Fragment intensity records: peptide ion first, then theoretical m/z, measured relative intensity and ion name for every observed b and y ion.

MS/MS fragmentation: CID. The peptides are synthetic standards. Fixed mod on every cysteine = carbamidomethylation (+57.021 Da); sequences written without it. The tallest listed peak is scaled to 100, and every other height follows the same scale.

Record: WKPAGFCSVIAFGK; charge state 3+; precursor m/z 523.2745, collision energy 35
1033.492 2.50% "b9"
934.424 3.75% "b8"
881.455 12.50% "y8"
847.392 10.00% "b7"
721.424 72.51% "y7"
711.355 5.00% "b13(2+)"
691.368 17.50% "y13(2+)"
687.361 18.75% "b6"
682.845 16.25% "b12(2+)"
634.392 26.25% "y6"
627.321 78.76% "y12(2+)"
609.310 13.75% "b11(2+)"
573.792 6.25% "b10(2+)"
543.276 2.50% "y10(2+)"
540.293 3.75% "b5"
535.324 100.00% "y5"
517.250 36.25% "b9(2+)"
514.765 16.25% "y9(2+)"
467.716 16.25% "b8(2+)"
441.231 27.49% "y8(2+)"
424.200 53.76% "b7(2+)"
422.240 32.50% "y4"
412.234 1.25% "b3"
361.216 10.00% "y7(2+)"
351.203 18.75% "y3"
344.184 8.75% "b6(2+)"
317.700 3.75% "y6(2+)"
315.182 17.50% "b2"
270.650 6.25% "b5(2+)"
268.166 3.75% "y5(2+)"
204.134 10.00% "y2"

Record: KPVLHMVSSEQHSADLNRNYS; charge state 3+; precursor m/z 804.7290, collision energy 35
1607.704 2.67% "y14"
1520.672 1.33% "y13"
1304.598 2.67% "y11"
1236.641 29.33% "b11"
1176.539 18.67% "y10"
1154.069 1.33% "b20(2+)"
1142.542 55.99% "y20(2+)"
1108.582 37.34% "b10"
1094.016 37.34% "y19(2+)"
1072.537 17.33% "b19(2+)"
1044.482 66.67% "y18(2+)"
1039.480 93.36% "y9"
1015.515 8.00% "b18(2+)"
987.940 80.01% "y17(2+)"
979.539 17.33% "b9"
952.448 50.65% "y8"
937.465 8.00% "b17(2+)"
919.410 42.68% "y16(2+)"
892.507 6.67% "b8"
881.411 40.01% "y7"
880.443 14.66% "b16(2+)"
853.890 22.67% "y15(2+)"
823.901 30.66% "b15(2+)"
766.384 100.00% "y6"
760.840 64.00% "y13(2+)"
730.869 65.33% "b13(2+)"
717.324 10.67% "y12(2+)"
706.407 21.34% "b6"
687.353 54.65% "b12(2+)"
653.300 27.99% "y5"
652.803 12.00% "y11(2+)"
618.824 16.00% "b11(2+)"
588.773 24.01% "y10(2+)"
575.366 13.33% "b5"
554.795 4.00% "b10(2+)"
539.257 8.00% "y4"
520.244 1.33% "y9(2+)"
438.307 16.00% "b4"
403.241 1.33% "b7(2+)"
325.223 5.33% "b3"
269.113 1.33% "y2"

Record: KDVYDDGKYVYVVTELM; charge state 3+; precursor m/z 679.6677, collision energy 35
944.472 100.00% "b16(2+)"
887.930 68.99% "b15(2+)"
854.433 3.00% "y7"
823.409 7.00% "b14(2+)"
772.885 29.00% "b13(2+)"
736.315 1.00% "b6"
723.351 15.00% "b12(2+)"
691.370 1.00% "y6"
651.344 3.00% "y11(2+)"
621.288 2.00% "b5"
592.301 17.00% "y5"
493.233 5.00% "y4"
263.142 4.00% "y2"

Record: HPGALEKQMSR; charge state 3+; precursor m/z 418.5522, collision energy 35
733.399 4.00% "b7"
649.345 2.00% "y5"
605.304 7.00% "b6"
558.795 100.00% "y10(2+)"
540.269 2.00% "b10(2+)"
521.250 15.00% "y4"
510.269 15.00% "y9(2+)"
496.753 2.00% "b9(2+)"
476.262 3.00% "b5"
446.239 1.00% "y7(2+)"
431.233 1.00% "b8(2+)"
393.191 8.00% "y3"
389.697 3.00% "y6(2+)"
367.203 2.00% "b7(2+)"
363.178 2.00% "b4"
325.176 5.00% "y5(2+)"
262.151 3.00% "y2"
261.129 3.00% "y4(2+)"
235.119 14.00% "b2"
175.119 2.00% "y1"

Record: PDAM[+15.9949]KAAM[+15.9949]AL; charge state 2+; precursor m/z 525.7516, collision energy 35
953.443 13.89% "y9"
919.401 2.78% "b9"
848.364 11.11% "b8"
838.416 38.89% "y8"
767.379 8.33% "y7"
701.329 13.89% "b7"
630.292 13.89% "b6"
620.344 13.89% "y6"
559.254 16.66% "b5"
492.249 5.55% "y5"
477.225 8.33% "y9(2+)"
460.204 100.00% "b9(2+)"
431.159 22.22% "b4"
424.686 36.11% "b8(2+)"
421.212 11.11% "y4"
419.712 5.55% "y8(2+)"
350.174 13.89% "y3"
284.124 11.11% "b3"
213.087 22.22% "b2"
203.139 5.55% "y2"